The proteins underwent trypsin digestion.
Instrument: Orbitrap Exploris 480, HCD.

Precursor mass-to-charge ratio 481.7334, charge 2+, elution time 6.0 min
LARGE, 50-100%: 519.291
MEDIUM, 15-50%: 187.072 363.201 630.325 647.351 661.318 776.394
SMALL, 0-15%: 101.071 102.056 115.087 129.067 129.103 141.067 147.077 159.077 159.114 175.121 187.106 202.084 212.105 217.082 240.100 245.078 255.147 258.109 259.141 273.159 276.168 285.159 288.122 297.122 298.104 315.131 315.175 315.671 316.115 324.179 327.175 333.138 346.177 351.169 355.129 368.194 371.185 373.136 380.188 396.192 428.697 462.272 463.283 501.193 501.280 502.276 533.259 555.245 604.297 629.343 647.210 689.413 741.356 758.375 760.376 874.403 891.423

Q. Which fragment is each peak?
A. y1 +R = 175.121, y2 +T = 276.168, y3 +S = 363.201, y4 +V = 462.272, y5 +G = 519.291, y6 +Q = 647.351, y6^2 = 324.179, y7 +E = 776.394, y8 +D = 891.423, b2 +AD = 187.072, b3 +E = 316.115, b5 +QG = 501.193, y2-NH3 = 259.141, y3-NH3 = 346.177, y5-H2O = 501.280, y6-H2O = 629.343, y6-NH3 = 630.325, y6-H2O^2 = 315.175, y7-NH3^2 = 380.188, y8-NH3 = 874.403, b3-H2O = 298.104, a2 = 159.077, a3 = 288.122, DE-CO internal = 217.082, EQ-H2O internal = 240.100, DE internal = 245.078, EQ internal = 258.109, QGV internal = 285.159, EQG-H2O internal = 297.122, EQG internal = 315.131, DEQ-H2O internal = 355.129, DEQ internal = 373.136, imm. Q = 101.071, imm. E = 102.056

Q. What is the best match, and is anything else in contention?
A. ADEQGVSTR (high)

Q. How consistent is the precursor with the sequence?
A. Using the theoretical m/z of 481.7305, one obtains an error of +6.0 ppm.